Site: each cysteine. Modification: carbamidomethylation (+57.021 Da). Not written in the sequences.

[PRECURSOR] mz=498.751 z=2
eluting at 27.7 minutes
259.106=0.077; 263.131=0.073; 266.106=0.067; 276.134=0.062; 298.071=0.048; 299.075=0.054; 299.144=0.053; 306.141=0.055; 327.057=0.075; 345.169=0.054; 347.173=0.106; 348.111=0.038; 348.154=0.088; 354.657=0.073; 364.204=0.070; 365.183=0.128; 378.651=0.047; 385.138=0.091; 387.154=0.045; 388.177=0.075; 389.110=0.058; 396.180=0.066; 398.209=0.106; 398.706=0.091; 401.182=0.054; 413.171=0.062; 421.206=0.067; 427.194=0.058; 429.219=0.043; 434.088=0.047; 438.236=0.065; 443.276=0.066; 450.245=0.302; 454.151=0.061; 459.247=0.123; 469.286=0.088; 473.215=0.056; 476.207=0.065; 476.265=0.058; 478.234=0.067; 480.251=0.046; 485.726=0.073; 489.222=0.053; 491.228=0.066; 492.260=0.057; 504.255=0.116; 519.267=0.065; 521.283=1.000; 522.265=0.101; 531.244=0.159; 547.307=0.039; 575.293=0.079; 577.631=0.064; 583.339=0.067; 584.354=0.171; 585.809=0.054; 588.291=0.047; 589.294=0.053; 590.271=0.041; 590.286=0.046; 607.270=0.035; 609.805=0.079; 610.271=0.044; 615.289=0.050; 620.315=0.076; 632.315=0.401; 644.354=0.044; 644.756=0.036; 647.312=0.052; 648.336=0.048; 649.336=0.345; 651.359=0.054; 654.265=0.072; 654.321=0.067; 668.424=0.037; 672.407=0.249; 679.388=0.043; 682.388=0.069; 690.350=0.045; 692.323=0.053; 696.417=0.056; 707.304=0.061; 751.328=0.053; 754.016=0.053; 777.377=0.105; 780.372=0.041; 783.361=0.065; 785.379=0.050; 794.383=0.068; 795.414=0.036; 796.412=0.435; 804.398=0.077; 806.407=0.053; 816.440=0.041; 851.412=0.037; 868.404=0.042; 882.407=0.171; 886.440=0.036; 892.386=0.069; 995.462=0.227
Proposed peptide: AEFQAAGFR
Est. probability: 0.98
Modified residues: none | Monoisotopic mass: 995.4825 Da | Matched intensity: 32% | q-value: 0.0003 | Source protein: Metalloprotease MmpA (mmpA, Q9A710) | Position in protein: 358-366 | Organism: Caulobacter vibrioides | Precursor neutral mass: 995.487 Da | Order taken from the database: A1-E2, A6-R9
Peak labels: [(521.283, "y5"), (796.412, "y7"), (632.315, "y6-NH3"), (649.336, "y6"), (450.245, "y4"), (504.255, "y5-NH3"), (398.706, "y7++"), (348.154, "b3"), (476.207, "b4"), (276.134, "int. AGF")]

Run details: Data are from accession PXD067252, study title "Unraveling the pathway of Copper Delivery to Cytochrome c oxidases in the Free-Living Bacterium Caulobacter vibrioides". The sample derives from Caulobacter vibrioides NA1000. Conditions of this sample: strain: NA1000; material: whole cells. The protein sample was treated with trypsin for digestion. The instrument used was timsTOF Pro.